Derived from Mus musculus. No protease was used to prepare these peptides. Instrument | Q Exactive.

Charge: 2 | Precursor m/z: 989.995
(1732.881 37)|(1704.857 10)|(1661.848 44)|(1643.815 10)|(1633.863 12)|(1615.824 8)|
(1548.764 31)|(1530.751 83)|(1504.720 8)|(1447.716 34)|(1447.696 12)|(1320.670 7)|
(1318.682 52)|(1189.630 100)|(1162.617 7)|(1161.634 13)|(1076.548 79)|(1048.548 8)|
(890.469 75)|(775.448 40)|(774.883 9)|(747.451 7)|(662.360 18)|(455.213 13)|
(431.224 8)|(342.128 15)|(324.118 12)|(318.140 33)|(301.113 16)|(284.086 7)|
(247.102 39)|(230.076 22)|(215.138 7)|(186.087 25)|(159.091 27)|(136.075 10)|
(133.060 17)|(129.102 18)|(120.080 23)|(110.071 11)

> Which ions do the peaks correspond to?
1189.630 = b10; 1530.751 = b13-H2O; 1076.548 = b9; 890.469 = b8; 1318.682 = b11; 1661.848 = b14; 775.448 = b7; 247.102 = y2; 1732.881 = b15; 1447.716 = b12; 318.140 = y3; 1548.764 = b13; 159.091 = Imm-W; 186.087 = int. AN; 120.080 = Imm-F; 230.076 = y2-NH3; 662.360 = b6; 133.060 = y1; 301.113 = y3-NH3; 1161.634 = a10; 1633.863 = a14; 774.883 = b13^2+; 431.224 = y4; 1048.548 = a9; 215.138 = int. TI; 747.451 = a7

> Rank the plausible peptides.
TRVSAFIDWIEETIANN
Confidence: confident, 99%

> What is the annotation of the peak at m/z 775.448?
That's b7 at m/z 775.448, in other words the first 7 residues (TRVSAFI), charge 1+.